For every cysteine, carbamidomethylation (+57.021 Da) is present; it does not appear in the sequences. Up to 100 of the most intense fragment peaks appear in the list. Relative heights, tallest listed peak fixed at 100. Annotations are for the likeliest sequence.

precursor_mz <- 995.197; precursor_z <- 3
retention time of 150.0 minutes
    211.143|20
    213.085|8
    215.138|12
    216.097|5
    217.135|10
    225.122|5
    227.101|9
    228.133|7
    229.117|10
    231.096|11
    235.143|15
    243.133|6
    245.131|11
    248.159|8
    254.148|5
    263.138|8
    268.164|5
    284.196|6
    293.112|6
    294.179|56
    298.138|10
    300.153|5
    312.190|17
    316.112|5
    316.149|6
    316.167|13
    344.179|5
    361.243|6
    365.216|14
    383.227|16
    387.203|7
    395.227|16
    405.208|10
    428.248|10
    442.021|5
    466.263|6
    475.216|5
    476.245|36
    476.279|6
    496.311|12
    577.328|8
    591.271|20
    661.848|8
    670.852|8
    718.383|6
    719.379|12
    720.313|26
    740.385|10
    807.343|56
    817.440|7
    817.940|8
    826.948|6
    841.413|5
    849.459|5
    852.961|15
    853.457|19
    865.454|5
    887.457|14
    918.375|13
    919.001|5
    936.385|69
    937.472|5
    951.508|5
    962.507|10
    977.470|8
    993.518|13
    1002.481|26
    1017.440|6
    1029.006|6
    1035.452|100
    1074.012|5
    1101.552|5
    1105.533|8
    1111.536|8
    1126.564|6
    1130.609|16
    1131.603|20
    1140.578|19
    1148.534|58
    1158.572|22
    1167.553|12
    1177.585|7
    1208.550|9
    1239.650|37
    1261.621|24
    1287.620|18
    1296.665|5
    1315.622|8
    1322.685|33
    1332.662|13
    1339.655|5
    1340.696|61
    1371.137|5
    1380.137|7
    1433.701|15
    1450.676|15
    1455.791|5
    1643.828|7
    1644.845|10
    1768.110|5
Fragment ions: 405.208 -> y3, 476.245 -> y4, 591.271 -> y5, 720.313 -> y6, 807.343 -> y7, 936.385 -> y8, 1035.452 -> y9, 1148.534 -> y10, 1261.621 -> y11, 1332.662 -> y12, 1433.701 -> y13, 1643.828 -> y15, 245.131 -> b2, 316.167 -> b3, 865.454 -> b8, 993.518 -> b9, 1140.578 -> b10, 1239.650 -> b11, 1340.696 -> b12, 670.852 -> b12++, 719.379 -> b13++, 918.375 -> y8-H2O, 1017.440 -> y9-H2O, 1315.622 -> y12-NH3, 1322.685 -> b12-H2O, 661.848 -> b12-H2O++, 817.440 -> b15-H2O++, 852.961 -> b16-H2O++, 217.135 -> a2, 211.143 -> int. PL, 213.085 -> int. TE-H2O, 215.138 -> int. LT, 229.117 -> int. VE, 231.096 -> int. TE, 284.196 -> int. LAV, 294.179 -> int. TPL-H2O, 298.138 -> int. VES-H2O, 300.153 -> int. AVE, 312.190 -> int. TPL, 316.112 -> int. EDA, 316.149 -> int. VES, 383.227 -> int. PLTA, 387.203 -> int. MALA, 496.311 -> int. PLTAL, 817.940 -> b15-H2O++ isotope, 853.457 -> b16-H2O++ isotope, 1644.845 -> y15 isotope
Best candidate: IMALAVEHQFVTPLTALLVESEDATER 90%
Modifications: none
Elemental formula: C132H215N33O43S
Share of listed intensity explained: 68%
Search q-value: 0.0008
Order taken from the database: I1-M2, L4-H8, T25-R27

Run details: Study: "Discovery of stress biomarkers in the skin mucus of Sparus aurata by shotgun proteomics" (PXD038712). The biological material was derived from Sparus aurata. Recorded for this sample: material: skin mucus; treatment: hypoxia. Protease for the digest: trypsin. Recorded on Q Exactive.